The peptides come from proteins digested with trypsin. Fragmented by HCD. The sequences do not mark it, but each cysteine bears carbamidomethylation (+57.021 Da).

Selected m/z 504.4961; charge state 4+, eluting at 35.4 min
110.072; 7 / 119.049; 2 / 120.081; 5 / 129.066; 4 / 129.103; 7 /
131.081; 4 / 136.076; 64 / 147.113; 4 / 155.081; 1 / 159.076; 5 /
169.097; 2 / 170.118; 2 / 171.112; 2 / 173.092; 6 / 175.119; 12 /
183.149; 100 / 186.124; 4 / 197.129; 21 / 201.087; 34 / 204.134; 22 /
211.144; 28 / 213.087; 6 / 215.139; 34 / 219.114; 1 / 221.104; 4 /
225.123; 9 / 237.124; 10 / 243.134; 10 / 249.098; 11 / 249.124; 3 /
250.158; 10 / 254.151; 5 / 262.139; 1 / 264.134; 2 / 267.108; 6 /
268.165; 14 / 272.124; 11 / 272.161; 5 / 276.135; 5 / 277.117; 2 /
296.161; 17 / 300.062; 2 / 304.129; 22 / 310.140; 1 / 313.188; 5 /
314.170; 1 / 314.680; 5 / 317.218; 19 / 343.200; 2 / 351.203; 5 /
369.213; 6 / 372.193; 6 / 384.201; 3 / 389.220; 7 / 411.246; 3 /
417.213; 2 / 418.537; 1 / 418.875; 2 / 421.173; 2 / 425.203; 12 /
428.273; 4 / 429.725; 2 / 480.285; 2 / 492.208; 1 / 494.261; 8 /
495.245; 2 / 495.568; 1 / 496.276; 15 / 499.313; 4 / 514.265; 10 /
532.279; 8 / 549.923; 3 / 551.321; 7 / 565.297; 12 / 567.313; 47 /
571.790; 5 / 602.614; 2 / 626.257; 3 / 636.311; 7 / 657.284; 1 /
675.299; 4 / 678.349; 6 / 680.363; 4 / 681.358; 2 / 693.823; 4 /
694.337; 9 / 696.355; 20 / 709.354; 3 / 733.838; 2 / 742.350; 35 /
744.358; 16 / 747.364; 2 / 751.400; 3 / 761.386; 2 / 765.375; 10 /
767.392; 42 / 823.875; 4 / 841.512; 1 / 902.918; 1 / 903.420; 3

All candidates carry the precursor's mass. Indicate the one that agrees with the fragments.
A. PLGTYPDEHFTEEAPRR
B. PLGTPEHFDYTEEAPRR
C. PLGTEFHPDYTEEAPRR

A

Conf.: very high
Peaks accounted for:
immonium H 110.072
immonium F 120.081
internal-GT-CO 131.081
immonium Y 136.076
internal-GT 159.076
internal-AP 169.097
internal-LG 171.112
internal-EA-CO 173.092
y1 175.119
a2 183.149
internal-EA 201.087
b2 211.144
internal-PD 213.087
internal-EH-H2O 249.098
internal-FT 249.124
y4++ 250.158
internal-LGT-H2O 254.151
internal-EH 267.108
b3 268.165
internal-LGT 272.161
y5++ 314.680
b4-H2O 351.203
b4 369.213
y3-NH3 411.246
y3 428.273
y7++ 429.725
y4 499.313
b5-H2O 514.265
b5 532.279
y9++ 571.790
internal-PDEHF 626.257
y10++ 636.311
y11++ 693.823
y12-NH3++ 733.838
y12++ 742.350
b7 744.358
y13++ 823.875
y15++ 902.918